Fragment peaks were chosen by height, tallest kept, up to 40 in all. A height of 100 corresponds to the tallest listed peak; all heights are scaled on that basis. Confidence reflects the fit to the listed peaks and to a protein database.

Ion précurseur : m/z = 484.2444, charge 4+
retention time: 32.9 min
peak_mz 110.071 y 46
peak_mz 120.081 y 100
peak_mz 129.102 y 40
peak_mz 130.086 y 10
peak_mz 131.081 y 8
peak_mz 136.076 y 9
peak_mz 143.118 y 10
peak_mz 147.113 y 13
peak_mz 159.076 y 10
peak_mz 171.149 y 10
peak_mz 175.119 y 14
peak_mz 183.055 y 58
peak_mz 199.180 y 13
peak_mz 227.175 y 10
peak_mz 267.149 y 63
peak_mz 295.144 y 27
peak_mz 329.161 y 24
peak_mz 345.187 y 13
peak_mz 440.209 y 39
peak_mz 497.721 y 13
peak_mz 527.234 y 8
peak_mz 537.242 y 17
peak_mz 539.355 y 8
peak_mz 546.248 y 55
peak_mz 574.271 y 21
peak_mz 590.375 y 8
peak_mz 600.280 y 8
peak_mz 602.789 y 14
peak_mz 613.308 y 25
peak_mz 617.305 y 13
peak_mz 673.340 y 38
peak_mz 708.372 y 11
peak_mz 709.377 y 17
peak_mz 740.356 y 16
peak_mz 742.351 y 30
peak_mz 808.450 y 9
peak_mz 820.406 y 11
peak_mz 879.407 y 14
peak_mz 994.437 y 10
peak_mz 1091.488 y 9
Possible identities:
  M[+15.9949]KVQNLLPDHEYQFR 99%
Modifications: oxidation on M1
Formula: C86H132N24O25S
Precursor error: -1.6 ppm
Matched intensity: 50%
Bonds covered: 8 of 14
Protein: Titin (TTN, Q8WZ42)
Organism: Homo sapiens
Residues the ladder does not order: M1-N5, Y12-F14
Fragment matches: Imm-H = 110.07, Imm-F = 120.08, Imm-Y = 136.08, y1+ = 175.12, int. LL-CO = 199.18, int. LL = 227.18, y6++ = 440.21, y7++ = 497.72, y8-H2O++ = 537.24, y8++ = 546.25, b5-NH3+ = 600.28, y9++ = 602.79, y4+ = 613.31, b5+ = 617.31, y5+ = 742.35, y6+ = 879.41, y7+ = 994.44, y8+ = 1091.49

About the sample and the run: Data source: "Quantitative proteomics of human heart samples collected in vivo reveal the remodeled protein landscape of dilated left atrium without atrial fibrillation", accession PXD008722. The sample was obtained from Homo sapiens. Tissue homogenized, TCA precipitated, reduced/alkylated, Lys-C/trypsin in-solution digest, C18 SepPak desalting, high-pH reversed-phase prefractionation into 12 fractions; nano-LC C18 1 h gradient, Q Exactive HF, positive ESI, data-dependent Top12 HCD. Conditions of this sample: material: right atrium biopsy; clinical group: mitral valve regurgitation; fraction: 6. Cleavage enzyme: trypsin. The peptide ions were fragmented by HCD.